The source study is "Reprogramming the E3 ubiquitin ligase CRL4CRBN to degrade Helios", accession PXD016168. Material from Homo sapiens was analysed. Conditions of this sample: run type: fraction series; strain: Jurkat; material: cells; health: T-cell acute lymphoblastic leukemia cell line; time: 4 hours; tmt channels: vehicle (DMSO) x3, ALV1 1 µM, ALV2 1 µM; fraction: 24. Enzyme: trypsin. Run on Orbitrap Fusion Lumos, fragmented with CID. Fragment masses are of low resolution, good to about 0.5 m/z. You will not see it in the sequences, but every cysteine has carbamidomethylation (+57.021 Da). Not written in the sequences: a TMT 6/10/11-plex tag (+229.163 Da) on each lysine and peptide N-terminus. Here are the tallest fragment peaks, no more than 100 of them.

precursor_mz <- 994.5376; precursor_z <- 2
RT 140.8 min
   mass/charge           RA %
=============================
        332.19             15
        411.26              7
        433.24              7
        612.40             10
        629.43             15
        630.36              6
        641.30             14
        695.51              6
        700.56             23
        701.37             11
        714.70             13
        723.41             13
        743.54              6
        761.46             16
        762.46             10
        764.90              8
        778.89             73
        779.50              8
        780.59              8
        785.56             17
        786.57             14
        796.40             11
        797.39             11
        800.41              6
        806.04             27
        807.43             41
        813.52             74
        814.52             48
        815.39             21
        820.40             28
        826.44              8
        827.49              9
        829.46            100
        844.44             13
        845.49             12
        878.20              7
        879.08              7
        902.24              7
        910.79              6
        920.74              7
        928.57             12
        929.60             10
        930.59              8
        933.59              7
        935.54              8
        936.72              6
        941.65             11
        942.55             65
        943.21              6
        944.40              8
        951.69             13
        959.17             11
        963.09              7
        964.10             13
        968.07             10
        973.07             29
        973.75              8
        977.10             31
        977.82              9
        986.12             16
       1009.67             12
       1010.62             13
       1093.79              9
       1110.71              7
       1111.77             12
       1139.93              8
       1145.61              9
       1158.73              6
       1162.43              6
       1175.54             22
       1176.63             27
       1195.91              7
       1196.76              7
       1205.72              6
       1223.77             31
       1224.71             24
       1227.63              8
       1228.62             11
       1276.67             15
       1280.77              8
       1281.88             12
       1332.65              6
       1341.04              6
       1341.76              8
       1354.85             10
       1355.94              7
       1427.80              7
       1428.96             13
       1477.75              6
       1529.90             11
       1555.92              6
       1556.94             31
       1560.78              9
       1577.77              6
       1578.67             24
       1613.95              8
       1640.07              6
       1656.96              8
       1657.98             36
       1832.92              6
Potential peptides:
* RNEALPVTLGFQTPES | 99%
Modified residues: only the fixed ones
Elemental formula: C85[13C]4H143N22[15N]O28
Error: +1.5 ppm
Matched intensity: 37%
Backbone bonds with an ion: 10 of 15
Protein: Cytoskeleton-associated protein 2-like (CKAP2L, Q8IYA6)
Position in protein: 730-745
Order not shown by the fragments: R1-E3, P6-V7, P14-S16
Peak annotations: y3+ at 332.19, y4+ at 433.24, b3-NH3+ at 612.40, b3+ at 629.43, b3+ 13C at 630.36, b4+ at 700.56, b4+ 13C at 701.37, b12++ at 778.89, a5+ at 785.56, b5-NH3+ at 796.40, b5+ at 813.52, b5+ 13C at 814.52, b13++ at 829.46, b7+ at 1009.67, b8+ at 1110.71, y11-NH3+ at 1158.73, y11+ at 1175.54, b9-H2O+ at 1205.72, b9+ at 1223.77, b9+ 13C at 1224.71, b10+ at 1280.77, y13-H2O+ at 1341.76, b11+ at 1427.80, b12+ at 1555.92, b13-NH3+ at 1640.07, b13+ at 1656.96